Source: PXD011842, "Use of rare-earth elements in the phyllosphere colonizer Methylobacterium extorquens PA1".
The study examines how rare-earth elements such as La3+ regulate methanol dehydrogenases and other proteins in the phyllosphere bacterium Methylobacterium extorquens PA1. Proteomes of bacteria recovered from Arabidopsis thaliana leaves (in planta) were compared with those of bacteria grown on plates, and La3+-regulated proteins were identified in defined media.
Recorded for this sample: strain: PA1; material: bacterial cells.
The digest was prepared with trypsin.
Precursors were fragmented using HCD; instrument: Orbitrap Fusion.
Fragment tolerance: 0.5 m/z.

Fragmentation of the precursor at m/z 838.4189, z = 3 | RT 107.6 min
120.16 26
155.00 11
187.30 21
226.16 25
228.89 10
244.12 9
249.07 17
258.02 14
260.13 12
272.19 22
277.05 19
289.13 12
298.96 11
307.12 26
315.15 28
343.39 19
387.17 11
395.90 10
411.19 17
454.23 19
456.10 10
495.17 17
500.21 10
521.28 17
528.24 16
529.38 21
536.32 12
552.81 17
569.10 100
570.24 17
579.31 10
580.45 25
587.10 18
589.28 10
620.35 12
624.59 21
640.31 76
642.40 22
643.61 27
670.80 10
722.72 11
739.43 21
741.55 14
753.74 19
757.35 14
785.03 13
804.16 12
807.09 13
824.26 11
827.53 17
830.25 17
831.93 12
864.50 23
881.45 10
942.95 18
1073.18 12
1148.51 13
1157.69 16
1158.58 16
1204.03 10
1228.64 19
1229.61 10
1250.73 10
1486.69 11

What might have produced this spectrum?
ATAVWLVENTSLAFEQIADFC[Carbamidomethyl]K
Reliability: 99%

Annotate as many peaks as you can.
120.16 imm. F; 226.16 b3-H2O; 244.12 b3; 289.13 y2-H2O; 307.12 y2; 343.39 b4; 454.23 y3; 529.38 b5; 569.10 y4; 570.24 y4 13C; 579.31 y9++; 587.10 b11++; 640.31 y5; 642.40 b6; 643.61 b12++; 741.55 b7; 864.50 y7-NH3; 881.45 y7; 1157.69 y9; 1228.64 y10; 1229.61 y10 13C

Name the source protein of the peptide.
Uncharacterized protein (TK0001_1159, A0A1P8QNZ6), residues 10 to 31 (other genes whose proteins hold it: 1).